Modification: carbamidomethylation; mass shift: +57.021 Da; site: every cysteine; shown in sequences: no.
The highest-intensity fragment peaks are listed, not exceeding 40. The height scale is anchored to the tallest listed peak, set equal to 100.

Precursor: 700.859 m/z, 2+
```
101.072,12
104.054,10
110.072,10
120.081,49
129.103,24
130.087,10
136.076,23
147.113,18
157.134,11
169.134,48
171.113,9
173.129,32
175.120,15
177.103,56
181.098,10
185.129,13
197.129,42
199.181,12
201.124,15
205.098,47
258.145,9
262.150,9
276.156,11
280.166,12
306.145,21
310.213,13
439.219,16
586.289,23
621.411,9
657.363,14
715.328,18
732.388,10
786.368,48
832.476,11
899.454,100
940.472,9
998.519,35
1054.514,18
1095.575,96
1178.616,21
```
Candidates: {"GFTPVLAEFYEK": "99%"}
Modified residues: none
Monoisotopic mass: 1399.7024 Da
Share of listed intensity explained: 79%
Bonds covered: 10 of 11
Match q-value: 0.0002
Taxon: Trypanosoma brucei
Precursor neutral mass: 1399.703 Da
Residues the ladder does not order: G1-F2
What each peak is:
- 147.11: y1 +K
- 276.16: y2 +E
- 439.22: y3 +Y
- 586.29: y4 +F
- 715.33: y5 +E
- 786.37: y6 +A
- 899.45: y7 +L
- 998.52: y8 +V
- 1095.58: y9 +P
- 205.10: b2 +GF
- 306.15: b3 +T
- 129.10: y1-H2O
- 130.09: y1-NH3
- 258.15: y2-H2O
- 1178.62: y10-H2O
- 177.10: a2
- 157.13: internal LA-CO
- 169.13: internal PV-CO
- 185.13: internal LA
- 197.13: internal PV
- 310.21: internal PVL
- 657.36: internal PVLAEF
- 120.08: immonium F
- 136.08: immonium Y

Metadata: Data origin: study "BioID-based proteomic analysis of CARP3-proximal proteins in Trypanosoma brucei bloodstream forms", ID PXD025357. The material is from Trypanosoma brucei. Sample details: material: cells; time: bloodstream form. Proteins were cut into peptides with trypsin. The spectra were recorded on Q Exactive. Multiply charged fragments may be listed at their singly charged m/z, since the data were charge-deconvoluted.